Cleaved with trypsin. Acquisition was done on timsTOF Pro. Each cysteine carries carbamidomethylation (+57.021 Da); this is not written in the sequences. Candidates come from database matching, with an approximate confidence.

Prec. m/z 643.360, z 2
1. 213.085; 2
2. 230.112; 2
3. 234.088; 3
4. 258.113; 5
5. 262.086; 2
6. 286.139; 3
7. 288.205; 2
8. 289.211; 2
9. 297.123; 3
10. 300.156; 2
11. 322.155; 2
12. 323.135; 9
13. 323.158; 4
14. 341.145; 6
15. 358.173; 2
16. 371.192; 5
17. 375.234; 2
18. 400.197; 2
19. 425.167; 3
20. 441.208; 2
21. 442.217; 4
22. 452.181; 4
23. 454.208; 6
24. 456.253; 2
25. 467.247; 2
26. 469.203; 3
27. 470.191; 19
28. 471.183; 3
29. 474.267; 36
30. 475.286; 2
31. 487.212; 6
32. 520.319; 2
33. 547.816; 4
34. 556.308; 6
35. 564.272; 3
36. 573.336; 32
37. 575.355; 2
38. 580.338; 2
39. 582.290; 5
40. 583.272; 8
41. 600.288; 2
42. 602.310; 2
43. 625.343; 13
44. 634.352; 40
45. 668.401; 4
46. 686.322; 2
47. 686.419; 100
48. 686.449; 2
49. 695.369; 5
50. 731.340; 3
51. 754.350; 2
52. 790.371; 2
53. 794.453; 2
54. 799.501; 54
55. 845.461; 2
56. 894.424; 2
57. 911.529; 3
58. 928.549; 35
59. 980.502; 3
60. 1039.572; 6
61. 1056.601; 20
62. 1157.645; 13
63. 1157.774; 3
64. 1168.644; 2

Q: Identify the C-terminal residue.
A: Arginine, i.e. R.

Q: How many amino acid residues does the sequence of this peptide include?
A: The peptide is 11 residues long.

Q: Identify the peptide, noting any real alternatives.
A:
1) QTQEILVGELR - 99%

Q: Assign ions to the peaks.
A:
| m/z | ion |
|---|---|
| 288.205 | y2 +LR |
| 474.267 | y4 +GE |
| 573.336 | y5 +V |
| 686.419 | y6 +L |
| 799.501 | y7 +I |
| 928.549 | y8 +E |
| 1056.601 | y9 +Q |
| 1157.645 | y10 +T |
| 230.112 | b2 +QT |
| 358.173 | b3 +Q |
| 487.212 | b4 +E |
| 600.288 | b5 +I |
| 456.253 | y4-18 |
| 556.308 | y5-17 |
| 668.401 | y6-18 |
| 911.529 | y8-17 |
| 1039.572 | y9-17 |
| 213.085 | b2-17 |
| 341.145 | b3-17 |
| 469.203 | b4-18 |
| 470.191 | b4-17 |
| 582.290 | b5-18 |
| 583.272 | b5-17 |
| 695.369 | b6-18 |
| 794.453 | b7-18 |
| 980.502 | b9-18 |
| 634.352 | precursor-18(2+) |
| 286.139 | internal-VGE |
| 300.156 | internal-GEL |
| 371.192 | internal-QEI |

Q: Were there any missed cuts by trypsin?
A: Zero missed sites.

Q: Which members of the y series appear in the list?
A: y2, y4, y5, y6, y7, y8, y9 and y10.

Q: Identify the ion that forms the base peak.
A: Ion: y6. m/z: 686.419. Corresponds to the last 6 residues (LVGELR), charge 1+.